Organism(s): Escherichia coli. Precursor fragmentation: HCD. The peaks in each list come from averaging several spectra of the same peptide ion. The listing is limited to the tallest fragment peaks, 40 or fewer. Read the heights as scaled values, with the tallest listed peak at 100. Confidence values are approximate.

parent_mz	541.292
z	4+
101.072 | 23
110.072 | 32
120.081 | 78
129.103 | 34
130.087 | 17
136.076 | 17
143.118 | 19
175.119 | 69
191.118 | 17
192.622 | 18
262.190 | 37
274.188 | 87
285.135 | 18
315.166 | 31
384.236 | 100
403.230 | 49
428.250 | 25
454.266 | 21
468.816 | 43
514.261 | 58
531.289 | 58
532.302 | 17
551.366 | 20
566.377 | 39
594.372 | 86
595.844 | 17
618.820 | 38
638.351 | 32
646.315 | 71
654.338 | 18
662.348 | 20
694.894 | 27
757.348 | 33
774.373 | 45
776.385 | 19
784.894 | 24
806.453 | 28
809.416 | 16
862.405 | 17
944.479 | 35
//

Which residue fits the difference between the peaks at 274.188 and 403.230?
The observed gap, 129.042, agrees with the residue mass of glutamate (E), 129.043.

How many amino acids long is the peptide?
Number of residues: 18.

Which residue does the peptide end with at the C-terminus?
Arginine, i.e. R.

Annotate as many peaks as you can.
175.119 → y1
274.188 → y2
403.230 → y3
531.289 → y4
646.315 → y5
774.373 → y6
944.479 → y8
784.894 → y13++
384.236 → b3
192.622 → b3++
594.372 → b5
806.453 → b7
638.351 → b11++
694.894 → b12++
514.261 → y4-NH3
757.348 → y6-NH3
776.385 → y13-NH3++
532.302 → b9-H2O++
566.377 → a5
285.135 → int. FH
454.266 → int. LPDK
101.072 → Imm-Q
110.072 → Imm-H
120.081 → Imm-F

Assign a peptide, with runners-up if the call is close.
1) ALR(carb)PLPDKFHGLQDQEVR, 0.99

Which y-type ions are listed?
y1, y2, y3, y4, y5, y6, y8 and y13.